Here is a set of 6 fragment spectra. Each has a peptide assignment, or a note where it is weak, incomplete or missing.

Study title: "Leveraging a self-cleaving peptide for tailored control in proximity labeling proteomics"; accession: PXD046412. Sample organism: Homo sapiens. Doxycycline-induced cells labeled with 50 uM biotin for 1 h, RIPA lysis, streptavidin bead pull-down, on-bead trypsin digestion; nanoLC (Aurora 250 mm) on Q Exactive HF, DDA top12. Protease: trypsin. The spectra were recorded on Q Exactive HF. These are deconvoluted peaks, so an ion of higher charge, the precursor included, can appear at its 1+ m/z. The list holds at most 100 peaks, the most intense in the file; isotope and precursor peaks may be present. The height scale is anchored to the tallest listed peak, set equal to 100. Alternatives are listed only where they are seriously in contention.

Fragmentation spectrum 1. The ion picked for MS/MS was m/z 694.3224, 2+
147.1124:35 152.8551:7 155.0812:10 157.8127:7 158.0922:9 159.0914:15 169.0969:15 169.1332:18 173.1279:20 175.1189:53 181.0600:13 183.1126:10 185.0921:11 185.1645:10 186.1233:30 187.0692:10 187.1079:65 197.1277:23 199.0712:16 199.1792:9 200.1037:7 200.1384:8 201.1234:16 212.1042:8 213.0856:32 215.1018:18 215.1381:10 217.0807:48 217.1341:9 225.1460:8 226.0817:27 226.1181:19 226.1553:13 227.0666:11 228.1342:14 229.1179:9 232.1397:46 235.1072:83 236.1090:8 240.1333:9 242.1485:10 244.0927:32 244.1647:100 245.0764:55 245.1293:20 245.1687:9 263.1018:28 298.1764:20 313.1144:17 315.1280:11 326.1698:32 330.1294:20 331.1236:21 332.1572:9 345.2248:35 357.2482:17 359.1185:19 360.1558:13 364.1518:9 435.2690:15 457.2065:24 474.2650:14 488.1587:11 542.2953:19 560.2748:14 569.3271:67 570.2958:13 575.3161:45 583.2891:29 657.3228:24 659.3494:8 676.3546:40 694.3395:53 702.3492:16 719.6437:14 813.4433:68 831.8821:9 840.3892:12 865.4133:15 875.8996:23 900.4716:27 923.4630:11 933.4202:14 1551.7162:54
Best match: DENESPFPDIPK
Match confidence: 99%
Modified residues: none
Theoretical neutral mass: 1386.6303 Da
Matched intensity: 30%
Protein match: Protein mono-ADP-ribosyltransferase PARP4 (PARP4, Q9UKK3)
Fragment assignments: y2+ 244.1647, y7+ 813.4433, y5+ 569.3271, b2+ 245.0764, a2+ 217.0807, y1+ 147.1124, internal PDI 326.1698, y8+ 900.4716, internal PFPD 457.2065, a3+ 331.1236, b3+ 359.1185, y3+ 357.2482, y2-H2O+ 226.1553, internal FPD 360.1558, b2-H2O+ 227.0666, b4+ 488.1587, y2+ isotope 245.1687, internal SPF 332.1572

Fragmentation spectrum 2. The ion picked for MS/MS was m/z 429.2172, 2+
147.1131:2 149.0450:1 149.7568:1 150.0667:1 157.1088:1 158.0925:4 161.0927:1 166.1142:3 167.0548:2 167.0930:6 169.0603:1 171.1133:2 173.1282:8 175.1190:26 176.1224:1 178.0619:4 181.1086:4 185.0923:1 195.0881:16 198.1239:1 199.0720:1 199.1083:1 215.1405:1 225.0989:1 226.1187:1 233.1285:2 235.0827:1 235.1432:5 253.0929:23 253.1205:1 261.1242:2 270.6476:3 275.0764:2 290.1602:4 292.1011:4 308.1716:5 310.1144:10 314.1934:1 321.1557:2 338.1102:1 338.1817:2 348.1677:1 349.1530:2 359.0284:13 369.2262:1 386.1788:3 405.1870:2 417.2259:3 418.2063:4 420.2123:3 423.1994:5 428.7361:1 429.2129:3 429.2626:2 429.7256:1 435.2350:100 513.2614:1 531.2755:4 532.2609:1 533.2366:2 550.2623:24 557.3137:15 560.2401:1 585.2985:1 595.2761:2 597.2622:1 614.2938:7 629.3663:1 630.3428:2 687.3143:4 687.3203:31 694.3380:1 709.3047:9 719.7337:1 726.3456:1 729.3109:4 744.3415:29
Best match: LGHDPYR
Match confidence: 99%
Modified residues: none
Theoretical neutral mass: 856.4192 Da
Matched intensity: 69%
Protein match: Protein SON (SON, P18583)
Fragment assignments: y3+ 435.2350, y5+ 687.3203, y6+ 744.3415, y1+ 175.1190, y4+ 550.2623, internal HD 253.0929, internal GH 195.0881, internal GHD 310.1144, internal GH-CO 167.0930, b3+ 308.1716, b4+ 423.1994, y1-NH3+ 158.0925, y3-NH3+ 418.2063, b3-H2O+ 290.1602, y3-H2O+ 417.2259, precursor-H2O++ 420.2123, y4-NH3+ 533.2366, b2+ 171.1133, internal PY 261.1242, internal PY-CO 233.1285, y2-NH3+ 321.1557, b4-H2O+ 405.1870, y2+ 338.1817, y1-H2O+ 157.1088, y1+ isotope 176.1224, internal HD-CO 225.0989

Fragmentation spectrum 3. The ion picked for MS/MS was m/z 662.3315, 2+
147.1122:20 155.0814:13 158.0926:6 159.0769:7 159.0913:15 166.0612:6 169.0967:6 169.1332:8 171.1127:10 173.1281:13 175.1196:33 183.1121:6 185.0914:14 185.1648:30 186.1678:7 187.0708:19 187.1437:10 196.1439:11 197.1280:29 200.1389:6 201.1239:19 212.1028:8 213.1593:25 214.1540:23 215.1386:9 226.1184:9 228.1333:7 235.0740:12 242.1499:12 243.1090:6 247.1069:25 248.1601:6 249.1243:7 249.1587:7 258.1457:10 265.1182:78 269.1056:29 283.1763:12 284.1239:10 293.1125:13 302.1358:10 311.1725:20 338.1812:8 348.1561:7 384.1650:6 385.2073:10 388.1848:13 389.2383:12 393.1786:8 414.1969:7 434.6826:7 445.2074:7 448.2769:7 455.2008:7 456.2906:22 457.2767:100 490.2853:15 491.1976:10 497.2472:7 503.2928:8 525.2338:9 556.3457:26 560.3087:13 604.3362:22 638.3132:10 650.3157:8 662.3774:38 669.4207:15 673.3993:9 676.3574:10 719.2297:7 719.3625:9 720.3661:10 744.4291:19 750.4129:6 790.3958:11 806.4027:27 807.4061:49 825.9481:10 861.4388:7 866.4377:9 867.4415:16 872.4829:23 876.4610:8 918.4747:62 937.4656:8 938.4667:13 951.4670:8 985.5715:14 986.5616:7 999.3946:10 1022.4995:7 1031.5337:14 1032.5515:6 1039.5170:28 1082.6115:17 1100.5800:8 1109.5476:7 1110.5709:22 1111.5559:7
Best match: EYLGANWTLEK
Match confidence: 99%
Modified residues: none
Theoretical neutral mass: 1322.6507 Da
Matched intensity: 19%
Protein match: Nuclear pore complex protein Nup107 (NUP107, P57740)
Fragment assignments: a2+ 265.1182, y8+ 918.4747, y1+ 147.1122, y4+ 490.2853, Imm-W 159.0913, y9+ 1031.5337, b2+ 293.1125, b3-H2O+ 388.1848, y3+ 389.2383, y6+ 790.3958, y2-H2O+ 258.1457, y5+ 676.3574, b4-H2O+ 445.2074, y7+ 861.4388

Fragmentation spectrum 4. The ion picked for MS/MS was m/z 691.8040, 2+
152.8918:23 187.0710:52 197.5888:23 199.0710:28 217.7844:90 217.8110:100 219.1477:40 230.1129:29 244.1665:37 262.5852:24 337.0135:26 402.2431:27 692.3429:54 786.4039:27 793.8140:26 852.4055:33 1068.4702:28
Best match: ADSDAASSGGSDSKK
Match confidence: 60%
Fragment assignments: b2+ 187.0710, y9+ 852.4055

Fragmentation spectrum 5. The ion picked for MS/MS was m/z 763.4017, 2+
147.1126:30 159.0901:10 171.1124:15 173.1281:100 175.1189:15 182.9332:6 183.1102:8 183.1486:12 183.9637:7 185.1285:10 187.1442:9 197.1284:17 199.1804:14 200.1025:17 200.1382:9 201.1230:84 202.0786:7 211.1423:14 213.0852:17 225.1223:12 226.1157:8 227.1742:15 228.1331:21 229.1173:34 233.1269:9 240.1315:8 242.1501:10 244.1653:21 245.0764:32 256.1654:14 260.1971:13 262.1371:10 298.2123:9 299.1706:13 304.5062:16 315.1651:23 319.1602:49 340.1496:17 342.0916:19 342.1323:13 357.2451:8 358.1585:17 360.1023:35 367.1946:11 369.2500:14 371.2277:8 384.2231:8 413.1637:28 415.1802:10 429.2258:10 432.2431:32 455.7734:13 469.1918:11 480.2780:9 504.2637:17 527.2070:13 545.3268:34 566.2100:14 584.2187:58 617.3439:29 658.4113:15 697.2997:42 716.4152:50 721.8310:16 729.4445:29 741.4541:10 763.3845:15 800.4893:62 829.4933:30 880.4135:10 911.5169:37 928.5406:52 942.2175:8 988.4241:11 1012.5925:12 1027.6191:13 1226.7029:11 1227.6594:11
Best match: [Gln->pyro-Glu]-QLDEDLLVLDELK
Match confidence: 99%
Modified residues: cyclisation to pyroglutamate on the N-terminus
Theoretical neutral mass: 1524.7923 Da
Matched intensity: 26%
Protein match: Zinc finger MYM-type protein 2 (ZMYM2, Q9UBW7)
Fragment assignments: b5+ 584.2187, y6+ 716.4152, b6+ 697.2997, internal DED 360.1023, y7+ 829.4933, y1+ 147.1126, y5+ 617.3439, internal DED-H2O 342.0916, b3+ 340.1496, internal LDE 358.1585, a2+ 197.1284, y4+ 504.2637, b5-H2O+ 566.2100, y2+ 260.1971, b2+ 225.1223, b4+ 469.1918, y3-H2O+ 371.2277

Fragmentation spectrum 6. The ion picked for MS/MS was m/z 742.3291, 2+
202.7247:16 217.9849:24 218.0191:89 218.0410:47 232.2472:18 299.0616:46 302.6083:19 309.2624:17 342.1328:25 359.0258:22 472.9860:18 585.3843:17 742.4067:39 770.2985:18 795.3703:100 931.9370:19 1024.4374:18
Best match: EM[Oxidation]M[Oxidation]KHAWNNYK
Match confidence: 60%
Fragment assignments: y6+ 795.3703